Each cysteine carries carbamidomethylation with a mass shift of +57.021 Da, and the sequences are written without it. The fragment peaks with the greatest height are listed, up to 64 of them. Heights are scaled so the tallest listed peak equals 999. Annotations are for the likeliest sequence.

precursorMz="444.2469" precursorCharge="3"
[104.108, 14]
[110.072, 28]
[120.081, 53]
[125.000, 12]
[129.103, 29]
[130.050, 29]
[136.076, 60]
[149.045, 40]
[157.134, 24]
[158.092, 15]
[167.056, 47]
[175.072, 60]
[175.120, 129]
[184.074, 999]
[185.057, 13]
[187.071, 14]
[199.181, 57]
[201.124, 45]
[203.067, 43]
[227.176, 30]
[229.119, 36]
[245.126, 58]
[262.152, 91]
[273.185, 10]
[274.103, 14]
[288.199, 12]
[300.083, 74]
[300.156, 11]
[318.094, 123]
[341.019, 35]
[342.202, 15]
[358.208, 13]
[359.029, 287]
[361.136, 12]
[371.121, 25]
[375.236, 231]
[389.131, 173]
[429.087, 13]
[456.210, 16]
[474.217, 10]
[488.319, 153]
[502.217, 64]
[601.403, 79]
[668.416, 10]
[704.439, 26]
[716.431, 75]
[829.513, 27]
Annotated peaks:
y1 +R 175.12
y2 +S 262.15
y3 +L 375.24
y4 +L 488.32
y5 +L 601.40
y6 +D 716.43
y7 +I 829.51
b2 +DS 203.07
b3 +D 318.09
b4 +A 389.13
b5 +I 502.22
y1-NH3 158.09
y2-NH3 245.13
y3-NH3 358.21
b2-H2O 185.06
b3-H2O 300.08
b4-H2O 371.12
a2 175.07
a4 361.14
a5 474.22
int DA 187.07
int II-CO 199.18
int LS 201.12
int II 227.18
int ID 229.12
int SDA 274.10
int DAI 300.16
int IID 342.20
Candidates, best first:
1. DSDAIIDLLLSR (confidence 99%)
Mods: none
Formula: C57H99N15O21
Calculated mass: 1329.7140 Da
Precursor error: +3.7 ppm
Explained intensity: 49%
Species: Neurospora crassa
Residues whose order the peaks leave open: D1-S2

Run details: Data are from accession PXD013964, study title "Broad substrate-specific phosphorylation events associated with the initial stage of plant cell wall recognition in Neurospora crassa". The sample material stems from Neurospora crassa. Conditions of this sample: strain: FGSC 2489; genotype: wild type; medium: Vogel's salts, pre-grown on 2% sucrose; treatment: D-xylose; dose: 2 mM; time: 2 minute. Proteolysis: trypsin. Note that the instrument was Q Exactive.